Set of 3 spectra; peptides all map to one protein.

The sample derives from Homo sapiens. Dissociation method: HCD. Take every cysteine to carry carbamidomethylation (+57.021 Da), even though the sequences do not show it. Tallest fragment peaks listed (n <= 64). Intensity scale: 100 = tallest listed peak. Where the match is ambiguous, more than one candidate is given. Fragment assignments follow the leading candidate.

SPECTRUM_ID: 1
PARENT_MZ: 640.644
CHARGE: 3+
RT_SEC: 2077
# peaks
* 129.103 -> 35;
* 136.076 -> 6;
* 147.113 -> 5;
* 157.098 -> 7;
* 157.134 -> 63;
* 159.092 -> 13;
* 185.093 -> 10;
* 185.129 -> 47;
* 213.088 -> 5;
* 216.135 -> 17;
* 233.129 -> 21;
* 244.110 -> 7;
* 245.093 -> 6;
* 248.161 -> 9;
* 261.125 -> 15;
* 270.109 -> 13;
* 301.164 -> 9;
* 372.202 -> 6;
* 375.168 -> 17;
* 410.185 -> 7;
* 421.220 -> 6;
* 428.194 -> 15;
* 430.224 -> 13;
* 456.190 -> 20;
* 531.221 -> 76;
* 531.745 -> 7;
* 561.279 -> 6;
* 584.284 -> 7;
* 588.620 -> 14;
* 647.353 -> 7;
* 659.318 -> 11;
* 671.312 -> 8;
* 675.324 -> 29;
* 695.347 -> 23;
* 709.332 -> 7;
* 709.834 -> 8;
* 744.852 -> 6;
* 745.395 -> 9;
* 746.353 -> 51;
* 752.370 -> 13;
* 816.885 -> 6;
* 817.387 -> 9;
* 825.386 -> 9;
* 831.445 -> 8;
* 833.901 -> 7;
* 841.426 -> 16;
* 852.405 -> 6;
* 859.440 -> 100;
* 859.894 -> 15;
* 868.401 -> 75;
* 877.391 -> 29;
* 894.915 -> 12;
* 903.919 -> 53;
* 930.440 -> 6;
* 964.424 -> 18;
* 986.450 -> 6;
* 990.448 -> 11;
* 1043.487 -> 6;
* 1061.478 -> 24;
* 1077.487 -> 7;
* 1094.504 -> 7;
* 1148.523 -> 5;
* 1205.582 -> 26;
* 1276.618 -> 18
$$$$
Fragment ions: b(8) at 859.440, y(5) at 531.221, y(16)^2+ at 868.401, a(2) at 157.134, y(17)^2+ at 903.919, y(7) at 746.353, b(2) at 185.129, y(8) at 877.391, y(10) at 1061.478, b(13)^2+ at 695.347, PY-CO internal at 233.129, PDGW internal at 456.190, y(9) at 964.424, PYN internal at 375.168, SK internal at 216.135, PY internal at 261.125, y(16)-NH3^2+ at 859.894, Imm-W at 159.092, PDG internal at 270.109, b(8)^2+ at 430.224, y(17)-H2O^2+ at 894.915, y(6) at 659.318, PS internal at 185.093, b(7) at 745.395, SGR internal at 301.164, a(8) at 831.445, y(2)-H2O at 244.110, PS-CO internal at 157.098, ASGR internal at 372.202, Imm-Y at 136.076, b(8)-H2O^2+ at 421.220, PD internal at 213.088
Peptide: IASGRPYNPSMSKPDGWG - 99%

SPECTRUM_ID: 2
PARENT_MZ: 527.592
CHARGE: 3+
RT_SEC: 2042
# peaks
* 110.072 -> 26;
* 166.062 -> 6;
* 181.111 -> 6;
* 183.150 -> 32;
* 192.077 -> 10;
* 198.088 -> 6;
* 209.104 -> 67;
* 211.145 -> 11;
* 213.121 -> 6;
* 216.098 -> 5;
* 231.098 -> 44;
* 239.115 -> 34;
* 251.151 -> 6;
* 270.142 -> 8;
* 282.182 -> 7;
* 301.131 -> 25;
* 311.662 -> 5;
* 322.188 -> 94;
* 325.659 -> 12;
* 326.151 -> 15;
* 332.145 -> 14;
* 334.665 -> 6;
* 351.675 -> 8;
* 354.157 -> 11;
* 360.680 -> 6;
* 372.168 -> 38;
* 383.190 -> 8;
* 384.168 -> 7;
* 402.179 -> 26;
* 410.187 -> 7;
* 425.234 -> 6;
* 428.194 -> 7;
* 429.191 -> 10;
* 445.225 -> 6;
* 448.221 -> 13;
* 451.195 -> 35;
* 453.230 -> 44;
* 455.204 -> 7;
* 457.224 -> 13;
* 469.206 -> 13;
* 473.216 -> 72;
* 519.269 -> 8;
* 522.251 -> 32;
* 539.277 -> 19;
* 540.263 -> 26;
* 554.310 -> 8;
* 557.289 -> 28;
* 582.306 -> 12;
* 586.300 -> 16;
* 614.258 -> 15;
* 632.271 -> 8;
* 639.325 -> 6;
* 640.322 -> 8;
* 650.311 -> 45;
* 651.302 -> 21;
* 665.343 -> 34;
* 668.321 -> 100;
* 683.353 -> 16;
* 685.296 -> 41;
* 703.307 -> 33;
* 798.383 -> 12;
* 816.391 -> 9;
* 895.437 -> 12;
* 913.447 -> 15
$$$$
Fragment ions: b(6) at 668.321, b(3) at 322.188, AYHT internal at 473.216, b(2) at 209.104, b(6)-H2O at 650.311, y(2) at 231.098, b(4) at 453.230, y(6)-H2O at 685.296, AYH internal at 372.168, y(4)-H2O at 451.195, HT internal at 239.115, y(6) at 703.307, PL-CO internal at 183.150, b(5)-H2O at 522.251, Imm-H at 110.072, YHT internal at 402.179, b(5) at 540.263, YH internal at 301.131, PLAYHT internal at 683.353, y(5)-H2O at 614.258, y(8) at 913.447, b(6)-NH3^2+ at 326.151, y(3) at 332.145, y(8)^2+ at 457.224, y(8)-H2O^2+ at 448.221, y(4) at 469.206, y(7)-H2O at 798.383, b(6)-H2O^2+ at 325.659, PLAYH internal at 582.306, y(8)-H2O at 895.437, PL internal at 211.145, y(7) at 816.391, y(5) at 632.271, a(6) at 640.322, b(7)^2+ at 383.190, PLA internal at 282.182, YHT-H2O internal at 384.168, a(4) at 425.234, SQ-H2O internal at 198.088, a(2) at 181.111, b(6)^2+ at 334.665, HL internal at 251.151, SQ internal at 216.098
Peptide: AHLMSQPLAYHTPD - 99%

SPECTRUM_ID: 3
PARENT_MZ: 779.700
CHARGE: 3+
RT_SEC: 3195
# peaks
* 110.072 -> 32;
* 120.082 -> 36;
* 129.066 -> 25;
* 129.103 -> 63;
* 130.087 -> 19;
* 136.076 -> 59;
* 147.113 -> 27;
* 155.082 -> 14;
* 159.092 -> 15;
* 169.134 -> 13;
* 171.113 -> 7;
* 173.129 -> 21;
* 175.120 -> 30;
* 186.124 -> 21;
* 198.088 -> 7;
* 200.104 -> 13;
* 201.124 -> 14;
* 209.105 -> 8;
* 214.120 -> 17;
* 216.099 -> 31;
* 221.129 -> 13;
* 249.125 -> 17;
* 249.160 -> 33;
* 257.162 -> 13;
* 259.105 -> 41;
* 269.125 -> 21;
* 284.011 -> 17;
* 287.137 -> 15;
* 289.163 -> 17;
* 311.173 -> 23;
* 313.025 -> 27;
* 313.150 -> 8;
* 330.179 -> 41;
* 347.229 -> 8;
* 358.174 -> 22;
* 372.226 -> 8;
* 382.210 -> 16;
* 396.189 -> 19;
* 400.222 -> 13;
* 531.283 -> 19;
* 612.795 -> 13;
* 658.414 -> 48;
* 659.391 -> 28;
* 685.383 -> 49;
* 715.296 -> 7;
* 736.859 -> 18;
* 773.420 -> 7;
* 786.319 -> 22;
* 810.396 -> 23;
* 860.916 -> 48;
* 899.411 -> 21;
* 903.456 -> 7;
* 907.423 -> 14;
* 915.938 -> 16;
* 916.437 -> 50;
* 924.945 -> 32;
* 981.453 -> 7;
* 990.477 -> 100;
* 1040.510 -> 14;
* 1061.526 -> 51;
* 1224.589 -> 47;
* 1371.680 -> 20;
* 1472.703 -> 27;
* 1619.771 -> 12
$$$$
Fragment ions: y(8) at 990.477, Imm-Y at 136.076, y(9) at 1061.526, y(15)-NH3^2+ at 916.437, y(14)^2+ at 860.916, y(10) at 1224.589, a(4) at 330.179, b(3) at 259.105, Imm-F at 120.082, y(15)^2+ at 924.945, y(1) at 175.120, y(5) at 659.391, y(12) at 1472.703, y(13)^2+ at 810.396, b(4) at 358.174, NV-CO internal at 186.124, y(4) at 531.283, y(12)^2+ at 736.859, y(2) at 289.163, NV internal at 214.120, TF internal at 249.125, y(15)-H2O^2+ at 915.938, TF-CO internal at 221.129, y(10)^2+ at 612.795, y(13) at 1619.771, y(16)-H2O^2+ at 981.453, y(7) at 903.456
Peptide: GSNVMQTFTFYASEDKLENR - 99%

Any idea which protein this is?
Betaine--homocysteine S-methyltransferase 1 (BHMT, Q93088).

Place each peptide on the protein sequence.
GSNVMQTFTFYASEDKLENR (67-86), AHLMSQPLAYHTPD (242-255), IASGRPYNPSMSKPDGWG (357-374).

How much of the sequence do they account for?
Sequence coverage: 52/406 residues, 13%.